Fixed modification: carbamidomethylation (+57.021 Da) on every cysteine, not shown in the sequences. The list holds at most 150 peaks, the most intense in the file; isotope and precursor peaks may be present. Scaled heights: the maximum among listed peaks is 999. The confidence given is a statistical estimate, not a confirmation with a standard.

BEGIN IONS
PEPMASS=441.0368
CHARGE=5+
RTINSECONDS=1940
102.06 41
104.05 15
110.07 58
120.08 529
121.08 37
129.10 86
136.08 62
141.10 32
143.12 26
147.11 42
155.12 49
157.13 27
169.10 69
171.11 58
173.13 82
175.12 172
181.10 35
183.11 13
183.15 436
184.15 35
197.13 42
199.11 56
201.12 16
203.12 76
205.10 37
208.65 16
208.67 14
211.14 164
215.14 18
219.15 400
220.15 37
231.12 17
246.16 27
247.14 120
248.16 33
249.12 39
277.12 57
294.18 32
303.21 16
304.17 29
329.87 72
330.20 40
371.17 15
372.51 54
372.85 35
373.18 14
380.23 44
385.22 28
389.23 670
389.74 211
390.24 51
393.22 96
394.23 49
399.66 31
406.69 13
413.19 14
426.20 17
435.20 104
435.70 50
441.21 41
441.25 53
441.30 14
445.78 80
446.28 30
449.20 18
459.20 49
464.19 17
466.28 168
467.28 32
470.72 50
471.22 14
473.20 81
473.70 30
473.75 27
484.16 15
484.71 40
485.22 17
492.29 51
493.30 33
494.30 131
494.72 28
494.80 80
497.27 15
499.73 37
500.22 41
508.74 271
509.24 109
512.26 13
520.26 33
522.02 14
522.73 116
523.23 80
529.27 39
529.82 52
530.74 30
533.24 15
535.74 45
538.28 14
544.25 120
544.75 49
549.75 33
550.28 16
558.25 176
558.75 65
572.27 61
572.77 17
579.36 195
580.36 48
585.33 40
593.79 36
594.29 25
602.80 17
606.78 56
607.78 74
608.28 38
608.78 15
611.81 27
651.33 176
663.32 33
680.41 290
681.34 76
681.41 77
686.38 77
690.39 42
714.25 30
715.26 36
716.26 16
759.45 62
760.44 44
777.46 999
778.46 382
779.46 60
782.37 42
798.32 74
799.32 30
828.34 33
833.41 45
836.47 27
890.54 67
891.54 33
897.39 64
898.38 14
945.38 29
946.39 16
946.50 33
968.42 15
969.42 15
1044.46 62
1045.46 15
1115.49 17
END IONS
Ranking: {"VFGAHKDCEVAPLPTIYKR": "99%"}
Mods: only the fixed ones | Formula: C100H157N27O27S | Error: +0.6 ppm | Bonds covered: 13 of 18 | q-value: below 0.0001 | Protein match: Tripartite motif-containing protein 54 (TRIM54, Q9BYV2) | Location: 151-169 | Taxon: Homo sapiens | Order not fixed by the main ion series: V1-F2, A4-H5, K6-E9
Fragment assignments:
imm E 102.06
imm H 110.07
imm F 120.08
imm F 13C 121.08
imm Y 136.08
int AP-CO 141.10
int VA-CO 143.12
int AP 169.10
int VA 171.11
y1 175.12
int PT-H2O 181.10
int PL-CO 183.15
int PL-CO 13C 184.15
int TI-H2O 197.13
int PT 199.11
int FG 205.10
int PL 211.14
int TI 215.14
a2 219.15
a2 13C 220.15
b2 247.14
y2 303.21
b3 304.17
y8³⁺ 329.87
y8³⁺ 13C 330.20
y6-H2O²⁺ 380.23
y6²⁺ 389.23
y6²⁺ 13C 389.74
y6²⁺ 13C2 390.24
int FGAH 413.19
y7²⁺ 445.78
y7²⁺ 13C 446.28
y3 466.28
y3 13C 467.28
y8²⁺ 494.30
y8²⁺ 13C 494.80
b5 512.26
b9²⁺ 522.73
b9²⁺ 13C 523.23
y9²⁺ 529.82
b10²⁺ 572.27
b10²⁺ 13C 572.77
y4 579.36
y4 13C 580.36
b11²⁺ 607.78
b11²⁺ 13C 608.28
b11²⁺ 13C2 608.78
y5 680.41
y5 13C 681.41
y6-H2O 759.45
y6-NH3 760.44
y6 777.46
y6 13C 778.46
y6 13C2 779.46
y7 890.54
y7 13C 891.54
b9 1044.46
b9 13C 1045.46

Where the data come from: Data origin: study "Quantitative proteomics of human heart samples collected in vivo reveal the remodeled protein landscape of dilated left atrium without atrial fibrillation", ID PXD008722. This one is from Homo sapiens. Deep label-free proteomics of cardiac biopsies taken during mitral valve surgery from patients with mitral valve regurgitation and dilated left atrium but no atrial fibrillation, comparing right atrium, left atrium and left ventricle. These runs cover only right atrial biopsies from three individuals, each pre-fractionated into 12 high-pH fractions. Sample conditions: material: right atrium biopsy; clinical group: mitral valve regurgitation; fraction: 5. Proteins were cut into peptides with trypsin. MS2 spectra: HCD, acquired on Q Exactive.